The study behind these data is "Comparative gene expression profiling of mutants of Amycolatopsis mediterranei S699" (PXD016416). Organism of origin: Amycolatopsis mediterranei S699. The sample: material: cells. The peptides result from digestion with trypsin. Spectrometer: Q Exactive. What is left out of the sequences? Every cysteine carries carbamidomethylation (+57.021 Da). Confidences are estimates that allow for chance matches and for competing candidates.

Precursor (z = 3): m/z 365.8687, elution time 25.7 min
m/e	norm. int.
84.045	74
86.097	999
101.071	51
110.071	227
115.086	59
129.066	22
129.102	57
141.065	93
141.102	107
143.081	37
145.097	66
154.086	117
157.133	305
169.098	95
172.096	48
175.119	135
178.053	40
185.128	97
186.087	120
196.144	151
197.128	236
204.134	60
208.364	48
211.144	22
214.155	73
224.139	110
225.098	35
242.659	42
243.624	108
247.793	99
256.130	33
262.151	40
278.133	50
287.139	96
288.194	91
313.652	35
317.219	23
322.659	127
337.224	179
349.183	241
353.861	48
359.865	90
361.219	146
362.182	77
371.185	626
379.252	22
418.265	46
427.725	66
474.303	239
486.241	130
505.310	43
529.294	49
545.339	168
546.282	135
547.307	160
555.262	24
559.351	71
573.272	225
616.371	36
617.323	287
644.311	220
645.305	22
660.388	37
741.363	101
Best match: QLLPASHSSR
Confidence: secure
Modifications: none; Species: Amycolatopsis mediterranei; Observed mass: 1094.584 Da
Assignments: imm(Q-NH3) = 84.05 | imm(L/I) = 86.10 | a1 = 101.07 | imm(H) = 110.07 | int(PA-CO) = 141.10 | int(PA) = 169.10 | y1 = 175.12 | int(LP) = 211.14 | a2 = 214.16 | b2-H2O = 224.14 | int(SH) = 225.10 | y4^2 = 243.62 | y7^3 = 247.79 | int(PAS) = 256.13 | y2 = 262.15 | y5-H2O^2 = 278.13 | y5^2 = 287.14 | y6-H2O^2 = 313.65 | y6^2 = 322.66 | b3-H2O = 337.22 | y3 = 349.18 | precursor-H2O^3 = 359.87 | y7-H2O^2 = 362.18 | y7^2 = 371.19 | y8^2 = 427.73 | y4 = 486.24 | b5-H2O = 505.31 | y5-H2O = 555.26 | y5 = 573.27 | y6 = 644.31 | y7 = 741.36
Another precursor seems to contribute: AIETIGK/2 at m/z 366.22, with b2 = 185.13 | y2 = 204.13 | y3 = 317.22 | y4 = 418.27 | y5 = 547.31 | y6 = 660.39